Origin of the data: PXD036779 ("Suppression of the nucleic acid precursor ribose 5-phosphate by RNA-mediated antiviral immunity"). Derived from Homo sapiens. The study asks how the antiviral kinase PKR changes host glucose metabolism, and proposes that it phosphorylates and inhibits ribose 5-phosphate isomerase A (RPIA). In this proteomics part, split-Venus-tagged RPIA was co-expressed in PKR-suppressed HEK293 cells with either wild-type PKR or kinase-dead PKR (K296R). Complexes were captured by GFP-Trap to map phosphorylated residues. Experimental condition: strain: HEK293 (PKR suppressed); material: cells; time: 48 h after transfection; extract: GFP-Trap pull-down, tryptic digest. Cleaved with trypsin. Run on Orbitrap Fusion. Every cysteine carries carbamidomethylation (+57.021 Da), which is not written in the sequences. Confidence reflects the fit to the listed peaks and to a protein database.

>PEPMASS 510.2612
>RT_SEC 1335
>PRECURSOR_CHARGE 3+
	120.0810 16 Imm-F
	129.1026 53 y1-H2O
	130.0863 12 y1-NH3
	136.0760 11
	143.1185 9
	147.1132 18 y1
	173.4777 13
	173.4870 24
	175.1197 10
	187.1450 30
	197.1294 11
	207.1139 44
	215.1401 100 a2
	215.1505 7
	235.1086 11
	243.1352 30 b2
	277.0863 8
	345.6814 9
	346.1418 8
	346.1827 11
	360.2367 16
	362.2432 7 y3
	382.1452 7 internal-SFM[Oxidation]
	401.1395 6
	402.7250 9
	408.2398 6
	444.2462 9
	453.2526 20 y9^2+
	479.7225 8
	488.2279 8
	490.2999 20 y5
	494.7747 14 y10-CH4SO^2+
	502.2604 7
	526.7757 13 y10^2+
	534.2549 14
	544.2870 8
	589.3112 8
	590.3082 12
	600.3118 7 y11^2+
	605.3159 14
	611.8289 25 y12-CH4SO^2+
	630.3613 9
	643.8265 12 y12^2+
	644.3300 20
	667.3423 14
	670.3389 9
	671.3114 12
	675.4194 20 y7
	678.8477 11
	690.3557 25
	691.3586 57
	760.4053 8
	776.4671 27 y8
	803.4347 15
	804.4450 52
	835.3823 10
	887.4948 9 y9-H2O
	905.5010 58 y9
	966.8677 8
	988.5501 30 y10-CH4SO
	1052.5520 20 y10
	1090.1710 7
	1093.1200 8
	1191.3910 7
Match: LESFM[Oxidation]ETGKGASKK (firm)
Modified residues: oxidation on M5
Molecular formula: C65H109N17O23S
Calculated monoisotopic mass: 1527.7603 Da
Precursor error: +1.0 ppm
Matched intensity: 46%
Protein: Interferon-inducible double-stranded RNA-dependent protein kinase activator A (PRKRA, O75569)
Location: 165-178
Observed mass: 1527.762 Da
Order taken from the database: L1-E2, G8-K9, G10-A11, S12-K13